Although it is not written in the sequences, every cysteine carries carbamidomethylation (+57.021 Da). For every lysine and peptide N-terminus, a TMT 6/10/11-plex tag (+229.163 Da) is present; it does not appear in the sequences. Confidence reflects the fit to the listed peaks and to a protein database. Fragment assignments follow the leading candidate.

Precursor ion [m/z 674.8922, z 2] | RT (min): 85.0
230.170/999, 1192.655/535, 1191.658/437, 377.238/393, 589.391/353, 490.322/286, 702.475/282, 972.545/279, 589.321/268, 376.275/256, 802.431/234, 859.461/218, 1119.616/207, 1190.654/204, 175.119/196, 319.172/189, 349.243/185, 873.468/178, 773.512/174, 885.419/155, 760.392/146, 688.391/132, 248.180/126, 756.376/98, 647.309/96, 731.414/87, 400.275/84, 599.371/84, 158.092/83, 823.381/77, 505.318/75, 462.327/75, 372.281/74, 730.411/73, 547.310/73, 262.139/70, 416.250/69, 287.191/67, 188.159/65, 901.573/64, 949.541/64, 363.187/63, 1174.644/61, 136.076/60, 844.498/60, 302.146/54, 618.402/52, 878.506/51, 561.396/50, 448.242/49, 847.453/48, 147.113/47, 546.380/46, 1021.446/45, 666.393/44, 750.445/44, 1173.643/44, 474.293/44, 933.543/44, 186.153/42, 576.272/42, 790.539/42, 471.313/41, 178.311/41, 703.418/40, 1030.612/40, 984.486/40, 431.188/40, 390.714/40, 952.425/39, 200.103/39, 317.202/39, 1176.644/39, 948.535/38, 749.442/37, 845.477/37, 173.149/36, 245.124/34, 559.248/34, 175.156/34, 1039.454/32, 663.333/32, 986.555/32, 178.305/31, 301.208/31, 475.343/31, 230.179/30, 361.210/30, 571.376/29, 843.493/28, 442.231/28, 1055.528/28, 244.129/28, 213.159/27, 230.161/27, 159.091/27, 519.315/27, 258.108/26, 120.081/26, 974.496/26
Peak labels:
120.081	F immonium
158.092	y1-NH3
175.119	y1
230.170	tag ion
245.124	y2-NH3
302.146	y3-NH3
319.172	y3
349.243	a1
377.238	b1
431.188	y4-NH3
442.231	internal-LAQE
462.327	a2
490.322	b2
559.248	y5-NH3
561.396	a3
571.376	b3-H2O
576.272	y5
589.391	b3
647.309	y6
702.475	b4
760.392	y7
773.512	b5
859.461	y8
901.573	b6
972.545	y9
1030.612	b7
First choice: FIVLAQEGSR, probability 99%
Mods: only the fixed ones | Formula: C58[13C]4H102N15[15N]O17 | Theoretical neutral mass: 1347.7713 Da | Error: -1.1 ppm | Bonds covered: 8 of 9 | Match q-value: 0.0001 | Protein match: Myosin light chain kinase, smooth muscle (Mylk, Q6PDN3) | Measured neutral mass: 1347.770 Da | Order taken from the database: G8-S9

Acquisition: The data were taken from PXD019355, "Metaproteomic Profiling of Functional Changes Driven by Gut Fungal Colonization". This sample is of Mus musculus origin. Jejunal tissue lysed by bead-beating, trypsin digested, TMT 6-plex labelled, C18 nanoLC 120 min gradient, Orbitrap Fusion Lumos with MS2 and MS3 (SPS) acquisition. Conditions of this sample: material: jejunal tissue. The digesting enzyme was trypsin. Which instrument and fragmentation? Orbitrap Fusion Lumos and HCD.